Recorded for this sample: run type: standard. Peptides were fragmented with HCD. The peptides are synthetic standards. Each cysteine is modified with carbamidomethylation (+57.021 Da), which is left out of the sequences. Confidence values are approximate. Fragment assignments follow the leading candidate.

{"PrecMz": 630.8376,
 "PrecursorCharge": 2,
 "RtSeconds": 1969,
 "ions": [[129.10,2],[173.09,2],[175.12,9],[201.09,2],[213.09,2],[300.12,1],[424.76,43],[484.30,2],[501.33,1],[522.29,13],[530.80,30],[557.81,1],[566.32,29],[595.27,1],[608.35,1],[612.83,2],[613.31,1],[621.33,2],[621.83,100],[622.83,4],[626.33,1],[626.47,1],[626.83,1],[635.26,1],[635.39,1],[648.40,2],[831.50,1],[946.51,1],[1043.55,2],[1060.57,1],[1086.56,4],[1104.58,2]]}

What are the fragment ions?
y_1 at 175.12, y_5 at 648.40, y_7++ at 424.76, y_9++ at 530.80, y_10++ at 566.32, b_2 at 201.09, b_10 at 1086.56, y_4-NH3 at 484.30, y_8-NH3 at 946.51, y_9-NH3++ at 522.29, y_10-NH3++ at 557.81, b_6-H2O at 595.27, a_2 at 173.09, precursor-H2O++ at 621.83, PD internal at 213.09, PDS internal at 300.12

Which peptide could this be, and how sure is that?
EAPDSLFAVRR
Assignment confidence: confident

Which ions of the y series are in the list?
y1, y5, y7, y9 and y10.

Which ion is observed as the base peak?
You are looking at precursor-H2O++ at m/z 621.83, which corresponds to the whole peptide after loss of water.

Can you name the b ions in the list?
b2 and b10.

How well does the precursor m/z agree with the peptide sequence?
Calculation gives m/z 630.8384, hence an error of -1.3 ppm.